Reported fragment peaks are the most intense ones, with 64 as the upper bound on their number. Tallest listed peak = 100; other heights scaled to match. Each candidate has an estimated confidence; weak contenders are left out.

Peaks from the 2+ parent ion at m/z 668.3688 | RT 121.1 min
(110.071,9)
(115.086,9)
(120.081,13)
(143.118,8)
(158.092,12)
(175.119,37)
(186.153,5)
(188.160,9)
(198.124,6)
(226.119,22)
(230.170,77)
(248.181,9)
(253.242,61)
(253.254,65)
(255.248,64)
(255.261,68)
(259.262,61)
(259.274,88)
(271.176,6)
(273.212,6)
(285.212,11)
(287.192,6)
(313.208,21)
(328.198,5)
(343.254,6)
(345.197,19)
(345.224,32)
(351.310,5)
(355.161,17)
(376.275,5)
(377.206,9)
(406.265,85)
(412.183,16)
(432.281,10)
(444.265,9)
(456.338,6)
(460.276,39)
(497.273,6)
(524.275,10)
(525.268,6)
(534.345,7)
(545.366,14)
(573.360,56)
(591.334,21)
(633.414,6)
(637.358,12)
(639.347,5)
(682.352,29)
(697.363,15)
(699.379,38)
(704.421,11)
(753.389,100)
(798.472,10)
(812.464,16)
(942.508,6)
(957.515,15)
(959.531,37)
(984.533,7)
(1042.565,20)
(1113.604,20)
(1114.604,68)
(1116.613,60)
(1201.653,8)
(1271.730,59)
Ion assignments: 175.119 y1 +R, 345.224 y3 +GI, 699.379 y6 +PQE, 812.464 y7 +L, 959.531 y8 +F, 377.206 b1 +(+229.16)-M(+15.99), 524.275 b2 +F, 637.358 b3 +L, 158.092 y1-NH3, 271.176 y2-NH3, 328.198 y3-NH3, 682.352 y6-NH3, 942.508 y8-NH3, 460.276 b2-CH4SO, 573.360 b3-CH4SO, 798.472 b5-CH4SO, 984.533 b7-CH4SO, 120.081 imm(F), 230.170 cleaved tag
Assignment: (+229.16)-M(+15.99)FLPQEGIR
Confidence: almost certain, 99%
Formula: C57[13C]4H99N14[15N]O16S
Bonds covered: 5 of 8
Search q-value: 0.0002
From protein: Vitellogenin (MGAL_10B083961, A0A8B6F3S5)
Position in protein: 2370-2378
Precursor neutral mass: 1334.723 Da
Looks chimeric with: (+229.16)-DVFIVSAK(+229.16) (2+), giving 376.275 y1, 444.265 b2, 534.345 y3, 591.334 b3, 633.414 y4, 704.421 b4

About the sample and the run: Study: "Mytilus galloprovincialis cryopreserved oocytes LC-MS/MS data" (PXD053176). Source organism: Mytilus galloprovincialis. Sample details: material: oocytes; multiplexed conditions: seawater control, DMSO 1.5 M, ethylene glycol 1.5 M, each cryoprotectant with flash freezing or monitored slow freezing; fraction: 6. The proteins underwent trypsin digestion. The data come from LTQ Orbitrap Elite.